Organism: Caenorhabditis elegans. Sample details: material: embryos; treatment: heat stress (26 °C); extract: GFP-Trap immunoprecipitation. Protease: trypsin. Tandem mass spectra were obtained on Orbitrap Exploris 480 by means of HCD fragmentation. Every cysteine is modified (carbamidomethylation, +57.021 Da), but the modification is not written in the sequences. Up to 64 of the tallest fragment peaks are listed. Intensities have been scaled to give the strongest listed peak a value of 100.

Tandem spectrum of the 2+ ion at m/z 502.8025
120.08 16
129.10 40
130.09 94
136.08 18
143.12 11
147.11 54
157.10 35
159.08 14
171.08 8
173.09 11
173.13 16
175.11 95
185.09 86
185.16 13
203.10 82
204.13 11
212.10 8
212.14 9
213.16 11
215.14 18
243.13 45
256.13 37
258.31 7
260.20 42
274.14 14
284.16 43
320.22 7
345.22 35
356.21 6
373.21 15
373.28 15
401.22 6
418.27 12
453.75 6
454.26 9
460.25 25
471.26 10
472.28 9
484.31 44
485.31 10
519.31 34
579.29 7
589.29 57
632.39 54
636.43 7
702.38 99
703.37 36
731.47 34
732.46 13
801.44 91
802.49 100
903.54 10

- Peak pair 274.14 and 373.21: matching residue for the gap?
  The distance between the peaks is 99.07, which fits the residue mass of valine (V), 99.07.

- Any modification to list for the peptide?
  No modification to report.

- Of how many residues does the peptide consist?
  It contains 10 residues.

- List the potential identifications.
    TTAVLTSAIK (confidence 99%)

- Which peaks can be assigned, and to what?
  y1-H2O+ = 129.10; y1-NH3+ = 130.09; y1+ = 147.11; internal-SA = 159.08; internal-TA = 173.09; a2+ = 175.11; b2-H2O+ = 185.09; internal-VL-CO = 185.16; b2+ = 203.10; internal-VL = 213.16; internal-LT = 215.14; b3-H2O+ = 256.13; y2+ = 260.20; b3+ = 274.14; b4+ = 373.21; y4+ = 418.27; y5+ = 519.31; y6+ = 632.39; y7+ = 731.47; y8+ = 802.49; y9+ = 903.54

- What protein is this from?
  FANCD2 (fcd-2, Q9U2H4), residues 1308 to 1317.

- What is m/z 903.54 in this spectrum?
  m/z 903.54 is y9+: the last 9 residues (TAVLTSAIK), charge 1+.

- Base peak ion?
  The ion y8+ gives the peak at m/z 802.49; it corresponds to the last 8 residues (AVLTSAIK), charge 1+.